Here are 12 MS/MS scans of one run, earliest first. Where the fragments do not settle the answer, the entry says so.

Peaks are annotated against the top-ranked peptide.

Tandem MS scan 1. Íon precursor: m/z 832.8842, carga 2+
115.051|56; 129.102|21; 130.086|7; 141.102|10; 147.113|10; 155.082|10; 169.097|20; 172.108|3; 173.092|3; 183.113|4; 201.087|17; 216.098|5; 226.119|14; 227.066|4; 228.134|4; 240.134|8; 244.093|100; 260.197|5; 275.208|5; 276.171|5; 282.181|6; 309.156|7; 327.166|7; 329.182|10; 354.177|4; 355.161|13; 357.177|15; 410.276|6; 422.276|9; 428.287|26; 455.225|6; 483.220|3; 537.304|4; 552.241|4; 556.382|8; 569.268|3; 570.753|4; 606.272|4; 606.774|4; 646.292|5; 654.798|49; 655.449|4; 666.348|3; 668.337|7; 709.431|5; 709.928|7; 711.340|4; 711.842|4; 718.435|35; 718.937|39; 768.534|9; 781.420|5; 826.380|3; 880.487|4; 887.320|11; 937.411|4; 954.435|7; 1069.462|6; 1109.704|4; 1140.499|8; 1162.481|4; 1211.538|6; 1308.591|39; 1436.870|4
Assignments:
  147.113 y1
  275.208 y2
  422.276 y3
  537.304 y4
  666.348 y5
  826.380 y6
  954.435 y7
  1069.462 y8
  1140.499 y9
  570.753 y9^2
  1211.538 y10
  606.272 y10^2
  1308.591 y11
  654.798 y11^2
  115.051 b1
  244.093 b2
  357.177 b3
  129.102 y1-H2O
  130.086 y1-NH3
  937.411 y7-NH3
  216.098 a2
  329.182 a3
  141.102 PA-CO internal
  169.097 PA internal
  240.134 PAA internal
  276.171 FK internal
  282.181 LPA internal
  355.161 PAAD internal
  483.220 PAADQ internal
  606.774 y10^2 13C
Candidates: {"[+43.0058]-AELPAADQC[+57.0215]EDFKK": 0.80}

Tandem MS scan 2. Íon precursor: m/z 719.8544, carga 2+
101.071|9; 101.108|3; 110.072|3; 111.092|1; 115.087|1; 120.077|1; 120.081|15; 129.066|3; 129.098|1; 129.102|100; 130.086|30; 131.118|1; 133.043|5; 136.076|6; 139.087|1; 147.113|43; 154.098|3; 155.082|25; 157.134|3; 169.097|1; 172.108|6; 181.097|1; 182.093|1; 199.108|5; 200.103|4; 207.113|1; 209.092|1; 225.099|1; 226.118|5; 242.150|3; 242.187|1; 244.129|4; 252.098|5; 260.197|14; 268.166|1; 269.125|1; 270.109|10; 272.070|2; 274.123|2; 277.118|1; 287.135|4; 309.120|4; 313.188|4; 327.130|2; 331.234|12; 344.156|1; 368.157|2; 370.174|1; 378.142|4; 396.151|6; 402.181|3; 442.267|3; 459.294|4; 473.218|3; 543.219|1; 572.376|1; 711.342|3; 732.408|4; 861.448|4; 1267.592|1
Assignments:
  147.113 y1
  260.197 y2
  331.234 y3
  459.294 y4
  572.376 y5
  732.408 y6
  861.448 y7
  1267.592 y11
  172.108 b1
  287.135 b2
  344.156 b3
  129.102 y1-H2O
  130.086 y1-NH3
  242.187 y2-H2O
  442.267 y4-NH3
  269.125 b2-H2O
  270.109 b2-NH3
  327.130 b3-NH3
  711.342 precursor-NH3^2
  200.103 QA internal
  242.150 IQ internal
  274.123 C[+57.0215]I internal
  277.118 FE internal
  313.188 IQA internal
  402.181 C[+57.0215]IQ internal
  473.218 C[+57.0215]IQA internal
  101.071 immonium Q
  101.108 immonium K
  120.081 immonium F
  133.043 immonium C(cam)
Candidates: {"[+43.0058]-KDGSFEC[+57.0215]IQAIK": 0.90}

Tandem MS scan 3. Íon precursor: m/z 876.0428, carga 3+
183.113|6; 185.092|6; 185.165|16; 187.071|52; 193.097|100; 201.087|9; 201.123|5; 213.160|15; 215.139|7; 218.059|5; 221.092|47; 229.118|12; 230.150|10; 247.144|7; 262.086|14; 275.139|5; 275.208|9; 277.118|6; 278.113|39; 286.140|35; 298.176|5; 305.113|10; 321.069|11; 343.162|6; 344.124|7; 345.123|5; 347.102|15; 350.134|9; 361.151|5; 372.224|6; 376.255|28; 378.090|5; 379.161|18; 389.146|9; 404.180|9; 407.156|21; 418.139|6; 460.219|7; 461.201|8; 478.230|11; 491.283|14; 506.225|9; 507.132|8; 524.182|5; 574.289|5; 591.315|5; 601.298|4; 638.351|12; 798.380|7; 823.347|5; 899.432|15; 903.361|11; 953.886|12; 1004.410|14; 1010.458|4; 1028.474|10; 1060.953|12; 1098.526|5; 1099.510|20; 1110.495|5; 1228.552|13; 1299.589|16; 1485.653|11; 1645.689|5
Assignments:
  275.208 y2
  376.255 y3
  491.283 y4
  638.351 y5
  798.380 y6
  899.432 y7
  1028.474 y8
  1099.510 y9
  1228.552 y10
  1299.589 y11
  1485.653 y13
  1645.689 y14
  823.347 y14^2
  903.361 y15^2
  953.886 y16^2
  1004.410 y17^2
  1060.953 y18^2
  1110.495 y19^2
  221.092 b2
  278.113 b3
  407.156 b4
  506.225 b5
  1010.458 y8-H2O
  389.146 b4-H2O
  601.298 b6-H2O
  193.097 a2
  379.161 a4
  478.230 a5
  185.165 VL-CO internal
  187.071 GE internal
  201.087 EA internal
  201.123 EV-CO internal
  213.160 VL internal
  215.139 LT internal
  218.059 C[+57.0215]G internal
  229.118 EV internal
  230.150 TK internal
  262.086 TC[+57.0215] internal
  286.140 GEV internal
  321.069 C[+57.0215]C[+57.0215] internal
  347.102 C[+57.0215]GE internal
  350.134 YGE internal
  378.090 C[+57.0215]C[+57.0215]G internal
  418.139 C[+57.0215]GEA internal
  507.132 C[+57.0215]C[+57.0215]GE internal
  524.182 TC[+57.0215]FD internal
Candidates: {"GYGEVLTTC[+57.0215]C[+57.0215]GEAEAQ[+0.9840]TC[+57.0215]FDTKK": 0.99}

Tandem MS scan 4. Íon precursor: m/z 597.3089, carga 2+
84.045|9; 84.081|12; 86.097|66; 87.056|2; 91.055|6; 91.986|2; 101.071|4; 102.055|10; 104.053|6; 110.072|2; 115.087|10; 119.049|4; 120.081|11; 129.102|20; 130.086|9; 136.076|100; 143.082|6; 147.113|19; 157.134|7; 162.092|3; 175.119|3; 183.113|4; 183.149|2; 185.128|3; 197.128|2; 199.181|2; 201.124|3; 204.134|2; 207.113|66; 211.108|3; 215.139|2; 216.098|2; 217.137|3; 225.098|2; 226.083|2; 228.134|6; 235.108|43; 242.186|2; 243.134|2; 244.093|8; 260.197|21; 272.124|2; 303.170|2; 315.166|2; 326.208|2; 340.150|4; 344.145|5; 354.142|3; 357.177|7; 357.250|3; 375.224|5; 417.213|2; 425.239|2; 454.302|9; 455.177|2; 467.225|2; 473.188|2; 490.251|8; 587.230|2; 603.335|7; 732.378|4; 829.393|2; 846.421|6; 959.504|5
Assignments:
  147.113 y1
  260.197 y2
  375.224 y3
  490.251 y4
  603.335 y5
  732.378 y6
  846.421 y7
  959.504 y8
  235.108 b2
  129.102 y1-H2O
  130.086 y1-NH3
  242.186 y2-H2O
  829.393 y7-NH3
  207.113 a2
  157.134 AL-CO internal
  185.128 AL internal
  215.139 Q[+0.9840]I-CO internal
  216.098 NQ[+0.9840]-CO internal
  228.134 LN internal
  243.134 Q[+0.9840]I internal
  244.093 NQ[+0.9840] internal
  344.145 IDD internal
  357.177 LNQ[+0.9840] internal
  473.188 Q[+0.9840]IDD internal
  84.081 immonium K-NH3
  86.097 immonium L/I
  87.056 immonium N
  136.076 immonium Y
Candidates: {"YALNQ[+0.9840]IDDIK": 0.95}

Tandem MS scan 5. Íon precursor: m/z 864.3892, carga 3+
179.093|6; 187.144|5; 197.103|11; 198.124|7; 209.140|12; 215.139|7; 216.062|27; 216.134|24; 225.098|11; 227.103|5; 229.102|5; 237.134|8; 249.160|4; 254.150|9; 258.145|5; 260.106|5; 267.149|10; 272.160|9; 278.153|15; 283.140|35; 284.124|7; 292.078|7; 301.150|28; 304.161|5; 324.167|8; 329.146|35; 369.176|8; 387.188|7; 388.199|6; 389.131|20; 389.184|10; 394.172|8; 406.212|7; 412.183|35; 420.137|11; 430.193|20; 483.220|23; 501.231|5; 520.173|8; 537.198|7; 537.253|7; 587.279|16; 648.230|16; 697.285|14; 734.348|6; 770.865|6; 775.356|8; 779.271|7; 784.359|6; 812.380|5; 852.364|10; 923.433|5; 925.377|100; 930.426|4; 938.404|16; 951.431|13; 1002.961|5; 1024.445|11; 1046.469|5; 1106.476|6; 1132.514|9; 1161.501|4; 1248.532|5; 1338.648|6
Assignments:
  278.153 y2
  406.212 y3
  537.253 y4
  697.285 y5
  925.377 y7
  1024.445 y8
  1161.501 y9
  1248.532 y10
  938.404 y16^2
  216.062 b2
  329.146 b3
  430.193 b4
  501.231 b5
  784.359 b15^2
  388.199 y3-H2O
  389.184 y3-NH3
  412.183 b4-H2O
  483.220 b5-H2O
  775.356 b15-H2O^2
  301.150 a3
  187.144 IT-CO internal
  197.103 SH-CO internal
  198.124 SK-H2O internal
  209.140 HV-CO internal
  215.139 IT internal
  216.134 SK internal
  225.098 SH internal
  227.103 PE internal
  229.102 PM internal
  237.134 HV internal
  254.150 GIT-H2O internal
  260.106 MQ internal
  272.160 GIT internal
  284.124 PEG internal
  292.078 MC[+57.0215] internal
  324.167 SHV internal
  389.131 PMC[+57.0215] internal
  420.137 C[+57.0215]MQ internal
  520.173 PMC[+57.0215]M internal
  648.230 PMC[+57.0215]MQ internal
  779.271 PMC[+57.0215]MQM internal
Candidates: {"[+43.0058]-DGITASKPEGTGWSHVPMC[+57.0215]MQMK": 0.90}

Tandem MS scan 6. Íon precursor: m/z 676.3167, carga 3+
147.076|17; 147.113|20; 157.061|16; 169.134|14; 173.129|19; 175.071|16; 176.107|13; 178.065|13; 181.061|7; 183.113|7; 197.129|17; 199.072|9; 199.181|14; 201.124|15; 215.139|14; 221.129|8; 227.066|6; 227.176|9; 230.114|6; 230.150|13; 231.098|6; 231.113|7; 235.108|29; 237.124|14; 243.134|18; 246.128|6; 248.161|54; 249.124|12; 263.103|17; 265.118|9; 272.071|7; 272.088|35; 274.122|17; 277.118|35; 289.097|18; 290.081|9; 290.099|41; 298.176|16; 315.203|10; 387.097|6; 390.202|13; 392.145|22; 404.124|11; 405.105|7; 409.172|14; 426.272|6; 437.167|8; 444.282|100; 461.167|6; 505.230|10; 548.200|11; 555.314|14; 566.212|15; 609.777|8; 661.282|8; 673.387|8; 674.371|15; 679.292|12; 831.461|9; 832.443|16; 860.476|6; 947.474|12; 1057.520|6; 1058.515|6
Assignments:
  147.113 y1
  248.161 y2
  444.282 y4
  674.371 y6
  832.443 y8
  947.474 y9
  175.071 b2
  290.099 b3
  437.167 b4
  566.212 b5
  679.292 b6
  230.150 y2-H2O
  426.272 y4-H2O
  555.314 y5-H2O
  1057.520 y10-H2O
  157.061 b2-H2O
  272.088 b3-H2O
  548.200 b5-H2O
  661.282 b6-H2O
  147.076 a2
  409.172 a4
  169.134 PV-CO internal
  173.129 VT-CO internal
  183.113 VT-H2O internal
  197.129 PV internal
  199.181 LL-CO internal
  201.124 VT internal
  215.139 EL-CO internal
  227.176 LL internal
  231.098 TQ[+0.9840] internal
  235.108 DF-CO internal
  243.134 EL internal
  246.128 LC[+57.0215]-CO internal
  249.124 FE-CO internal
  263.103 DF internal
  274.122 LC[+57.0215] internal
  277.118 FE internal
  289.097 C[+57.0215]Q internal
  298.176 PVT internal
  390.202 FEL internal
  392.145 DFE internal
  404.124 C[+57.0215]QD internal
  505.230 DFEL internal
  1058.515 y10-H2O 13C
Candidates: {"SSDFELLC[+57.0215]QDGTTQ[+0.9840]PVTK": 0.90}

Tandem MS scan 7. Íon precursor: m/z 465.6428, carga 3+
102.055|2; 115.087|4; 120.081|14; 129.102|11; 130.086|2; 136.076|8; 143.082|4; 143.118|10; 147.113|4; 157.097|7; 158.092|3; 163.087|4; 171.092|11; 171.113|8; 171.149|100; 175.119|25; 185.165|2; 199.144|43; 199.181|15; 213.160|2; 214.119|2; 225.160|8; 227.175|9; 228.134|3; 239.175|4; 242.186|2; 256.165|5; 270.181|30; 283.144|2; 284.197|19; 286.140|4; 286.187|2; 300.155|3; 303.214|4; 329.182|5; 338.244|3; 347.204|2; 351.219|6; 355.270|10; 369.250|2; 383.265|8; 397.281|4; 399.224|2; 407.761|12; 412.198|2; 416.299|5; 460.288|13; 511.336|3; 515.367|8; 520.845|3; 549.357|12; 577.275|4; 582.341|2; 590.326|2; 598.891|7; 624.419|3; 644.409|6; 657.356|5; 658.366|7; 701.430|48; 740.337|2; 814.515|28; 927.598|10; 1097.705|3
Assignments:
  147.113 y1
  511.336 b5
  624.419 b6
  129.102 y1-H2O
  130.086 y1-NH3
  242.186 y2-H2O
  120.081 b2-NH3^2
  102.055 immonium E
Candidates: {"RVVVGLLLGEVIK": 0.45, "LLAAVAVSLPILSK": 0.05}

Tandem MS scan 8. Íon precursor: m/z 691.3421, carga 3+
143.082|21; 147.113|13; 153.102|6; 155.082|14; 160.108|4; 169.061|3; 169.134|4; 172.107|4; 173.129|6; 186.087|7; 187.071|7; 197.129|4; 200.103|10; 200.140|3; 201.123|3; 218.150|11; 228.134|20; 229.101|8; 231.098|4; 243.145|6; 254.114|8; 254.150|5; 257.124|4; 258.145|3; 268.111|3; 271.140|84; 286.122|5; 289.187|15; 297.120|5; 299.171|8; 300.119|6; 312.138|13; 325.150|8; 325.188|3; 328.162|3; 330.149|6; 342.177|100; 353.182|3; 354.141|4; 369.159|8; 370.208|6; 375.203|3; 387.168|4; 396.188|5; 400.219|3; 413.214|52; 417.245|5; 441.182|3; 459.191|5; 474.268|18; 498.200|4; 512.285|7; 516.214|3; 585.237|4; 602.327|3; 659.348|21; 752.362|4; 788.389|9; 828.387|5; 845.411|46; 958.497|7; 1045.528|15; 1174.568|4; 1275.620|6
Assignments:
  147.113 y1
  218.150 y2
  289.187 y3
  417.245 y4
  474.268 y5
  602.327 y6
  659.348 y7
  788.389 y8
  845.411 y9
  958.497 y10
  1045.528 y11
  1174.568 y12
  1275.620 y13
  752.362 y15^2
  143.082 b1
  271.140 b2
  342.177 b3
  413.214 b4
  512.285 b5
  200.140 y2-H2O
  201.123 y2-NH3
  400.219 y4-NH3
  828.387 y9-NH3
  254.114 b2-NH3
  325.150 b3-NH3
  396.188 b4-NH3
  243.145 a2
  155.082 GP internal
  169.061 GE-H2O internal
  172.107 QA-CO internal
  186.087 GQ internal
  187.071 GE internal
  200.103 QA internal
  228.134 AVG internal
  229.101 PM internal
  231.098 TE internal
  254.150 VGP internal
  257.124 GQA internal
  258.145 SLG internal
  286.122 GPM internal
  299.171 AAVG internal
  312.138 PMT-H2O internal
  325.188 AVGP internal
  328.162 GQAA internal
  330.149 PMT internal
  370.208 QAAV internal
  387.168 GPMT internal
  459.191 PMTE internal
Candidates: {"[+43.0058]-VQAAVGPMTESLGEGQGQAAK": 0.85}

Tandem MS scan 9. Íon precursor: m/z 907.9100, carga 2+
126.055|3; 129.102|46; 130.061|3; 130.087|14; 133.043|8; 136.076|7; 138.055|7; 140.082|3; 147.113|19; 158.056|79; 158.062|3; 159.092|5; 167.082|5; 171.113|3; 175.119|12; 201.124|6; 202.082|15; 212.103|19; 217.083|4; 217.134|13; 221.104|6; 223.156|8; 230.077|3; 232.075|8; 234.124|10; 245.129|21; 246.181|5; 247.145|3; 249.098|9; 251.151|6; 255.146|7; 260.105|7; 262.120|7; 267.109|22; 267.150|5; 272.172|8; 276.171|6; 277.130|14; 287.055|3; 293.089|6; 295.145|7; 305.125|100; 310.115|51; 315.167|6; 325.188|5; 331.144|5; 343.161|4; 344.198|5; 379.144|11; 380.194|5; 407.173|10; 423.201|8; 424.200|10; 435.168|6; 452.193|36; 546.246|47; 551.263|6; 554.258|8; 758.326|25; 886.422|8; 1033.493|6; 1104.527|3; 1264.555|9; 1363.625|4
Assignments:
  175.119 y1
  272.172 y2
  546.246 y5
  758.326 y7
  886.422 y8
  1033.493 y9
  1104.527 y10
  1264.555 y11
  1363.625 y12
  158.056 b1
  305.125 b2
  452.193 b3
  551.263 b4
  255.146 y2-NH3
  435.168 b3-NH3
  130.061 a1
  277.130 a2
  424.200 a3
  230.077 DGG internal
  232.075 C[+57.0215]A internal
  247.145 FV internal
  260.105 VC[+57.0215] internal
  267.150 FF-CO internal
  276.171 FK internal
  295.145 FF internal
  331.144 VC[+57.0215]A internal
  379.144 C[+57.0215]AF internal
  407.173 FVC[+57.0215] internal
  133.043 immonium C(cam)
Candidates: {"[+43.0058]-NFFVC[+57.0215]AFKPDGGC[+57.0215]PR": 0.85}

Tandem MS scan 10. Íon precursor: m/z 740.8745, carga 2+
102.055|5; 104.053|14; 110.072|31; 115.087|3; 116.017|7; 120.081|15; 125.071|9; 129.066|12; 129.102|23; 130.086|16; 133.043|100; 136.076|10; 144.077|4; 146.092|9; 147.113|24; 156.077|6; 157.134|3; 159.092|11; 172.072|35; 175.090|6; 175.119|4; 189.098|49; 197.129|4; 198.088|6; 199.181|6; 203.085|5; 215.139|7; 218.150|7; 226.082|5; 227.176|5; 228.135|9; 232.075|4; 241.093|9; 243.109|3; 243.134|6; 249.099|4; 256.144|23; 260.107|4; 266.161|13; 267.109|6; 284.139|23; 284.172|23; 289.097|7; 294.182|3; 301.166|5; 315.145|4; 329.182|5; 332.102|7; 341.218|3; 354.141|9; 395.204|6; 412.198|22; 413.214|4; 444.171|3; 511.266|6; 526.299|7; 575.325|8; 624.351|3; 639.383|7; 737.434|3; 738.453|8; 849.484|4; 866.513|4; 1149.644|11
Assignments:
  147.113 y1
  284.172 y2
  413.214 y3
  526.299 y4
  639.383 y5
  738.453 y6
  866.513 y7
  1149.644 y9
  575.325 y9^2
  172.072 b2
  332.102 b3
  129.102 y1-H2O
  130.086 y1-NH3
  266.161 y2-H2O
  395.204 y3-H2O
  849.484 y7-NH3
  144.077 a2
  341.218 QVL internal
  412.198 PWQ internal
  444.171 C[+57.0215]PW internal
  511.266 PWQV internal
  624.351 PWQVL internal
  737.434 PWQVLL internal
  102.055 immonium E
  110.072 immonium H
  133.043 immonium C(cam)
  159.092 immonium W
Candidates: {"[+43.0058]-GAC[+57.0215]PWQVLLEHK": 0.80}

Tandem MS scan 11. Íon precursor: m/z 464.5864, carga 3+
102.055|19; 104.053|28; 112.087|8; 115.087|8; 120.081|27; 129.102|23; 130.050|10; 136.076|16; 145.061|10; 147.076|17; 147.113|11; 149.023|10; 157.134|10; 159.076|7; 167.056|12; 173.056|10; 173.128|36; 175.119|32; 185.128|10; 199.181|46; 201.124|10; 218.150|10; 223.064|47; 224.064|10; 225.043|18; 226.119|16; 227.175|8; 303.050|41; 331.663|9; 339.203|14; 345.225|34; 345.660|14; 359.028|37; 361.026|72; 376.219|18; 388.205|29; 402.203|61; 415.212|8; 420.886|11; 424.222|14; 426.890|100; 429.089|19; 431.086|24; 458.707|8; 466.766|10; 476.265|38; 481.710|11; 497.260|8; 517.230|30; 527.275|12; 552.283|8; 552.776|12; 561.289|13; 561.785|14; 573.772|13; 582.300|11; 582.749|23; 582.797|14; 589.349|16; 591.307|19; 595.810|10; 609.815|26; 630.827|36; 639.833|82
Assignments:
  175.119 y1
  345.225 y3
  476.265 y4
  589.349 y5
  527.275 y9^2
  591.307 y10^2
  639.833 y11^2
  426.890 y11^3
  339.203 b3
  582.300 y10-H2O^2
  582.797 y10-NH3^2
  630.827 y11-H2O^2
  104.053 immonium M
  112.087 immonium R-NH3
Candidates: {"IPQLIAEIMGLR plus a calcium ion in place of two protons (+37.947 Da), site not determined": 0.90}

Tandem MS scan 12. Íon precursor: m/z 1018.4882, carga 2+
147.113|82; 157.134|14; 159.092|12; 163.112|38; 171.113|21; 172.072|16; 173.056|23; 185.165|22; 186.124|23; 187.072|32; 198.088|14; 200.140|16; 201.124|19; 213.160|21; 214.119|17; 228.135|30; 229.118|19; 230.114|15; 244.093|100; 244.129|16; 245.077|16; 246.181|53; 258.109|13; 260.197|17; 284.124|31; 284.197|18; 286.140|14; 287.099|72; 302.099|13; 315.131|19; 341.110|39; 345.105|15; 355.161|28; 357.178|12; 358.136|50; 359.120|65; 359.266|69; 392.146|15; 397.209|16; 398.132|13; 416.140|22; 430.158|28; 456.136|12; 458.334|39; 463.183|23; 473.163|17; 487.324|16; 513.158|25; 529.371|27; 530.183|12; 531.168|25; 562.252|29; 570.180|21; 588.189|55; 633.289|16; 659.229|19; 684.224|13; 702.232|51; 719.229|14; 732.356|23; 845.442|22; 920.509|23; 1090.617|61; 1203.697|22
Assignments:
  147.113 y1
  246.181 y2
  359.266 y3
  458.334 y4
  529.371 y5
  920.509 y8
  1090.617 y10
  1203.697 y11
  172.072 b2
  287.099 b3
  358.136 b4
  473.163 b5
  530.183 b6
  702.232 b8
  684.224 b8-H2O
  244.093 GDA internal
  284.197 IGI internal
  286.140 GID internal
  302.099 DAD internal
  345.105 DGDG internal
  359.120 GDAD internal
  392.146 DEF internal
  463.183 DEFA internal
Candidates: {"[+43.0058]-AGDADGDGMIGIDEFAVLVK": 0.85}

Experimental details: The digesting enzyme was trypsin. Instrument = Q Exactive; fragmentation = HCD.